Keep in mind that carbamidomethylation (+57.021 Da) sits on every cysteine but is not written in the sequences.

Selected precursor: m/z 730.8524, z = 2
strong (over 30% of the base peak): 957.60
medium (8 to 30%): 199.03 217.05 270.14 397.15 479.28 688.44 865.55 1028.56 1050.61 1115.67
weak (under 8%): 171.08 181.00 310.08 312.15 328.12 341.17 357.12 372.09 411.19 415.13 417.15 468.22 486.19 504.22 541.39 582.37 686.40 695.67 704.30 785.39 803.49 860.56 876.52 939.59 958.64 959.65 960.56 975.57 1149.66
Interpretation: ESESAPGDFSLSVK[Label:13C(6)15N(2)]
Assignment confidence: firm
Formula: C56[13C]6H97N13[15N]2O25
Precursor error: -1.3 ppm
Matched intensity: 61%
Bonds covered: 9 of 13
From protein: Growth factor receptor-bound protein 2 (GRB2, P62993)
Taxon: Homo sapiens
Measured neutral mass: 1459.690 Da
Stretches of unproven order: E1-S2, S10-L11, S12-K14
Ion assignments:
b2-H2O	199.03
b2	217.05
b3-H2O	328.12
y3	341.17
b4-H2O	415.13
y9 2+	479.28
b5-H2O	486.19
b5	504.22
y5	541.39
y6	688.44
y7-H2O	785.39
y7	803.49
y8	860.56
y9-H2O	939.59
y9	957.60
y9 13C	958.64
y10	1028.56
y11	1115.67

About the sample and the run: Biological source: Homo sapiens. Recorded for this sample: strain: HEK293 Flp-In T-REx; material: whole cell lysate; medium: SILAC DMEM high glucose with 10% dialyzed FBS; time: 72 h after siRNA transfection; silac mix: TRABD siRNA versus non-targeting siRNA. The protein sample was treated with trypsin for digestion. Run on Orbitrap Ascend, fragmented with HCD. Low-resolution MS/MS; allow 0.5 m/z on fragment masses.